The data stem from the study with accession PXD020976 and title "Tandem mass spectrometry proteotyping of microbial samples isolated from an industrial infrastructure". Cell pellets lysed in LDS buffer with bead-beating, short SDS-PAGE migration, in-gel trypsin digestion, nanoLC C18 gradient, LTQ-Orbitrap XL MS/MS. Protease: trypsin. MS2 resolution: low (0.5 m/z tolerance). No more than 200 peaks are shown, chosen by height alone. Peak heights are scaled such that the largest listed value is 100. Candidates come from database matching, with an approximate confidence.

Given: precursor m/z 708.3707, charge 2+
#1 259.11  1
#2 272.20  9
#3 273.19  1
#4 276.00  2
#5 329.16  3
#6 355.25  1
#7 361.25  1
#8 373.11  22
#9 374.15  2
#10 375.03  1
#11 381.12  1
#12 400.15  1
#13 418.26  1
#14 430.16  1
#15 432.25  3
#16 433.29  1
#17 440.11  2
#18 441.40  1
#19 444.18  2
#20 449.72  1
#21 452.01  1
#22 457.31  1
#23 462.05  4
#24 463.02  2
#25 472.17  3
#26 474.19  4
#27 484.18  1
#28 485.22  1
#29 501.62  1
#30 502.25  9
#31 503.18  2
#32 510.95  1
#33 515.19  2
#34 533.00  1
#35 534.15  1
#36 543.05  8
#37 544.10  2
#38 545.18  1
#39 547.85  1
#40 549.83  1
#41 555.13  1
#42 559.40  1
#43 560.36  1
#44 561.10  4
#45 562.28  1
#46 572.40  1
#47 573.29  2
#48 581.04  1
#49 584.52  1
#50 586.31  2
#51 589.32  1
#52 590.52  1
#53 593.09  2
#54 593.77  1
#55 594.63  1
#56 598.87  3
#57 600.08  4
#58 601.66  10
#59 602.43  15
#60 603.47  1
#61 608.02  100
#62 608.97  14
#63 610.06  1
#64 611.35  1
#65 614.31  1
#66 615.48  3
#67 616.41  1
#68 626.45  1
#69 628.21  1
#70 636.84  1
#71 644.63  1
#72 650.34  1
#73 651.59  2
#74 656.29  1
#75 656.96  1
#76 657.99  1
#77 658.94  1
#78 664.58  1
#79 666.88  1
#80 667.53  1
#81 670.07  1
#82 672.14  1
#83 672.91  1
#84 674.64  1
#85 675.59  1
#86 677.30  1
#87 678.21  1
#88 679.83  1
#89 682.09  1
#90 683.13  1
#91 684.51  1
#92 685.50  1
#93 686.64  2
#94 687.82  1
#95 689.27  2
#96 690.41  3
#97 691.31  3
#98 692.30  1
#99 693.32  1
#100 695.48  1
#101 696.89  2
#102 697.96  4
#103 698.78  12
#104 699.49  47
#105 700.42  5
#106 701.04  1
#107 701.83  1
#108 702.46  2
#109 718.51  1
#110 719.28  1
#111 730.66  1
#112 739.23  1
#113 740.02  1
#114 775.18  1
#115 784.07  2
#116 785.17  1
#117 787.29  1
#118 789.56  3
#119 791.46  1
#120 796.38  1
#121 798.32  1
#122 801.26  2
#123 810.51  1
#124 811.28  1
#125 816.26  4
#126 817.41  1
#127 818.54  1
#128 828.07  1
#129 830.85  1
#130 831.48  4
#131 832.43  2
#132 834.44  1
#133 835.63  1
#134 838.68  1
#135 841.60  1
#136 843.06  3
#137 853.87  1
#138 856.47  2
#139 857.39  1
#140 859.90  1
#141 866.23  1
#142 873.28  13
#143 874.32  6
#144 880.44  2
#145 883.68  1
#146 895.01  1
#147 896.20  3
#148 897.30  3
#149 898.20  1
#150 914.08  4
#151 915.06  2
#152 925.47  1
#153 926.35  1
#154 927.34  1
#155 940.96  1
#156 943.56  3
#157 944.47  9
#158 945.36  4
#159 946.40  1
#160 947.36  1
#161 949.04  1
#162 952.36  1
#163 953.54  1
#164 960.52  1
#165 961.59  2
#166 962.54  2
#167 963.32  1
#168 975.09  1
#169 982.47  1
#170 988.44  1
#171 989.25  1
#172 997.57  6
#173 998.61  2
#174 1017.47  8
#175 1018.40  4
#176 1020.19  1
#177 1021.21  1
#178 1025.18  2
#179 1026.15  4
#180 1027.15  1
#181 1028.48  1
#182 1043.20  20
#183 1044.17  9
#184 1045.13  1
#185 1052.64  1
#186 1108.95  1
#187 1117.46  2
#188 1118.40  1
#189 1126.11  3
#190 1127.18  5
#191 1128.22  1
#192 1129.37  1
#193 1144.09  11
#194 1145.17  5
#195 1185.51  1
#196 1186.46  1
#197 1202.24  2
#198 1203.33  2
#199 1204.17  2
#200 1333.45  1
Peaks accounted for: precursor-H2O++ = 699.49; y3 or b3 = 373.11; y10 or b10 = 1043.20; y11++ = 602.43; y8 = 873.28; y9 = 944.47; y4 = 502.25; y2 = 272.20; b5 = 543.05; y8 isotope = 874.32; y9 isotope = 945.36; b6 = 600.08; y7 = 816.26; b9-NH3 = 897.30; b4 = 472.17; b9-H2O = 896.20; y11 = 1203.33; b5 isotope = 544.10; b8-NH3 = 784.07; y11 isotope = 1204.17; y4 isotope = 503.18; y7 isotope = 817.41; b9-NH3 isotope = 898.20; b8-NH3 isotope = 785.17
Top candidate: IVC(cam)VAGNSIETPR, firm
Modifications: carbamidomethylation on C3
Molecular formula: C59H102N18O20S
Error: +2.1 ppm
Intensity explained: 33%
Cleavages seen: 6 of 12
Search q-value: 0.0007
From protein: 2-methyl-1,2-propanediol dehydrogenase (mpdB, A0A2P4RMC6)
Protein positions: 263-275